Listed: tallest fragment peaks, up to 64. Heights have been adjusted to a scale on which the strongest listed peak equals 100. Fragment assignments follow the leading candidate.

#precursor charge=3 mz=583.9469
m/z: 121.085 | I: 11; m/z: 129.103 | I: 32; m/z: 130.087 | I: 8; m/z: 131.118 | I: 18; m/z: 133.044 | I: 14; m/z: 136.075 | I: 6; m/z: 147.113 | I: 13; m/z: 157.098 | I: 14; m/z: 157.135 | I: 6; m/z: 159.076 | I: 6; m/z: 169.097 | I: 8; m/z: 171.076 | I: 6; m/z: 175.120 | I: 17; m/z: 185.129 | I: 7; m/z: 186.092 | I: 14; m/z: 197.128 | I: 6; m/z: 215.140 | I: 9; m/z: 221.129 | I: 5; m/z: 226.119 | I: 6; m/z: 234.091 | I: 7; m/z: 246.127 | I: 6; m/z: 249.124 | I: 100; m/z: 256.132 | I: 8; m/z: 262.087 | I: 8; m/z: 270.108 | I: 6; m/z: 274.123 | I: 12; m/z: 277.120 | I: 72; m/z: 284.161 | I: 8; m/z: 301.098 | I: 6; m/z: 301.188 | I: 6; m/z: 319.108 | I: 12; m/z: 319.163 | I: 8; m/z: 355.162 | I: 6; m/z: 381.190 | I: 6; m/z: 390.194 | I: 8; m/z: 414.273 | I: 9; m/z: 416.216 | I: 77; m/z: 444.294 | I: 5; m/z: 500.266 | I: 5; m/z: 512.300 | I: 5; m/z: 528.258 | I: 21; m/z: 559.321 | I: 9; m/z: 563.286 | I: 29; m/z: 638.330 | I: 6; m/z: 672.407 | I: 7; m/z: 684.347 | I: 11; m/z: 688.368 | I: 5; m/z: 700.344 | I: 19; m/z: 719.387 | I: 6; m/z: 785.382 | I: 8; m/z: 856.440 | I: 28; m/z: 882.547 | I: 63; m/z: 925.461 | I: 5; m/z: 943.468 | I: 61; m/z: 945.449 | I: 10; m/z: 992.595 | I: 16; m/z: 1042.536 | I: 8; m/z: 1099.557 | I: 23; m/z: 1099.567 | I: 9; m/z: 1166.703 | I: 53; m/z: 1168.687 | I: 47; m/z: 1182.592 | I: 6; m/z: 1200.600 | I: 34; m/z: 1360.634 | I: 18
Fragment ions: 249.12 is a2 | 416.22 is y4 | 277.12 is b2 | 943.47 is y9 | 1200.60 is y12 | 129.10 is y1-H2O | 563.29 is y5 | 856.44 is y8 | 1099.56 is y11 | 700.34 is y6 | 1360.63 is y13 | 157.10 is internal GV | 133.04 is C(cam) immonium | 147.11 is y1 | 274.12 is internal LC(cam) | 319.11 is internal C(cam)TG | 262.09 is internal C(cam)T | 130.09 is y1-NH3 | 1042.54 is y10 | 319.16 is y3 | 234.09 is internal C(cam)T-CO | 270.11 is internal PGD | 159.08 is internal TG | 381.19 is internal SGVH | 1182.59 is y12-H2O | 246.13 is internal LC(cam)-CO | 301.10 is internal C(cam)TG-H2O | 925.46 is y9-H2O
Sequence: FELC(cam)TGVSGVHFPGDK
Assignment confidence: confident
Elemental formula: C78H116N20O24S
Explained intensity: 59%
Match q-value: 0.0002
Protein: NADH-quinone oxidoreductase subunit C (nuoC1, A0ABY3Z4Q6)
Residues: 151-166
Precursor neutral mass: 1748.819 Da
Residues the ladder does not order: F1-E2, G9-V10, G14-D15

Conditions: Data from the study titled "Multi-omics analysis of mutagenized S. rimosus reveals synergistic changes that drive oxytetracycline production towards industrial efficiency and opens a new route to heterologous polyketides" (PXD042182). The sample analysed here came from Streptomyces rimosus subsp. rimosus. The sample: material: cells. The peptides result from digestion with trypsin. These spectra were measured on Q Exactive HF. The peak lists were processed by MaxQuant, which moves fragments of known charge to their 1+ m/z.